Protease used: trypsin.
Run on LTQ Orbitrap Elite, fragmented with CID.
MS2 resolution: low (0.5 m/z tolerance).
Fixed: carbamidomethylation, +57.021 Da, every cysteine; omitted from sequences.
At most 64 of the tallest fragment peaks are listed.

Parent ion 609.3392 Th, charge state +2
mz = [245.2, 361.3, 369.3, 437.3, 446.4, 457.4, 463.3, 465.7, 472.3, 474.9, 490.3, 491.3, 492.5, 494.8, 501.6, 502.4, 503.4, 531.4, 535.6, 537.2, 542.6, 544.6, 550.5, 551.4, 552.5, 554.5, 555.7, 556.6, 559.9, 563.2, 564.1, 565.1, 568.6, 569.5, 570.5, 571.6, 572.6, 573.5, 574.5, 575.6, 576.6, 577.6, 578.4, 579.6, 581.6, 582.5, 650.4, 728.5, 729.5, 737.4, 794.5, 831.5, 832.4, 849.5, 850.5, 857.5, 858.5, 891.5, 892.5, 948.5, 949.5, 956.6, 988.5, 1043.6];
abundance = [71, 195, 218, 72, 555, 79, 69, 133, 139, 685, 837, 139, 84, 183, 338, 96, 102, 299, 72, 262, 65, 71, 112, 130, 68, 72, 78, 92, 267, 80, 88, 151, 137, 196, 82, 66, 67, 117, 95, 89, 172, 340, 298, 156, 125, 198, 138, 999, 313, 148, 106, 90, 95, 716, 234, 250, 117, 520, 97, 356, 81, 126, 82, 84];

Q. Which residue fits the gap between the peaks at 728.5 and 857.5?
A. Subtraction gives 129.0, which matches the residue mass of glutamate (E) (129.0).

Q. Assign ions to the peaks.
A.
* 245.2 = y2-NH3
* 361.3 = y3
* 369.3 = b3
* 472.3 = y4-H2O
* 490.3 = y4
* 491.3 = y4 iso1
* 503.4 = y8^2
* 559.9 = y9^2
* 728.5 = b6
* 729.5 = b6 iso1
* 831.5 = y7-H2O
* 832.4 = y7-NH3
* 849.5 = y7
* 850.5 = y7 iso1
* 857.5 = b7
* 858.5 = b7 iso1
* 956.6 = b8
* 988.5 = y8-NH3
* 1043.6 = b9

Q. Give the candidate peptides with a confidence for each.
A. VLRPFDEVSR (confident, 99%)

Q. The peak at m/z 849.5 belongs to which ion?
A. m/z 849.5 represents y7, namely the last 7 residues (PFDEVSR), charge 1+.

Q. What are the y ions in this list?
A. y3, y4, y7, y8 and y9.

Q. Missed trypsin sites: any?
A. Zero.